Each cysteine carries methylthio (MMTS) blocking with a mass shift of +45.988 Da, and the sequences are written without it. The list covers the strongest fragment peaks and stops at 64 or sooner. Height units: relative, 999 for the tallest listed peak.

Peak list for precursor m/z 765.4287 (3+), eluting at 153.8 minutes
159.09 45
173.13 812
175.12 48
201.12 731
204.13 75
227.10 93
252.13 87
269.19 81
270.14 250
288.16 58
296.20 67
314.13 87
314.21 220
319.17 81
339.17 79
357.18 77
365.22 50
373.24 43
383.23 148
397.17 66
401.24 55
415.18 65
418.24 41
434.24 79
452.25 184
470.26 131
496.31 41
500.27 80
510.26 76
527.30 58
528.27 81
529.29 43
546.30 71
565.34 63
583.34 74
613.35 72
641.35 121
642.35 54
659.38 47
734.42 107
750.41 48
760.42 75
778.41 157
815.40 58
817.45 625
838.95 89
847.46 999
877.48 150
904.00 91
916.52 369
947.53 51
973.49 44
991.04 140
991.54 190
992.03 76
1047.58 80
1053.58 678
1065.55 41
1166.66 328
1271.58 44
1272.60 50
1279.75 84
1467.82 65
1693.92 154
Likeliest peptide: SLLSSIPESTLLHVGTIQVSGR (99%)
Modifications: none
Molecular formula: C100H172N28O33
Calculated monoisotopic mass: 2293.2642 Da
Cleavages seen: 17 of 21
From protein: Biotin--protein ligase (BPL1, P48445)
Protein positions: 402-423
Organism: Saccharomyces cerevisiae
Measured neutral mass: 2293.264 Da
Residues the ladder does not order: S1-L2, P7-E8, S9-T10, S20-G21
Assigned peaks:
- 175.12: y1
- 319.17: y3
- 418.24: y4
- 546.30: y5
- 659.38: y6
- 760.42: y7
- 817.45: y8
- 916.52: y9
- 1053.58: y10
- 527.30: y10^2+
- 1166.66: y11
- 1279.75: y12
- 1467.82: y14
- 734.42: y14^2+
- 1693.92: y16
- 847.46: y16^2+
- 904.00: y17^2+
- 947.53: y18^2+
- 991.04: y19^2+
- 1047.58: y20^2+
- 201.12: b2
- 314.21: b3
- 401.24: b4
- 838.95: y16-17^2+
- 296.20: b3-18
- 383.23: b4-18
- 470.26: b5-18
- 583.34: b6-18
- 173.13: a2
- 373.24: a4
- 227.10: int PE
- 270.14: int LSS-18
- 288.16: int LSS
- 314.13: int PES
- 415.18: int PEST
- 528.27: int PESTL
- 641.35: int PESTLL
- 991.54: y19^2+ 13C

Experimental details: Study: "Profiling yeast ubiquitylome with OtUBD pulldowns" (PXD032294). Taxon: Saccharomyces cerevisiae. Sample details: material: whole cell lysate, affinity pulldown eluate; medium: YPD; time: mid-exponential phase. Protein cleavage by trypsin. Measured on Q Exactive.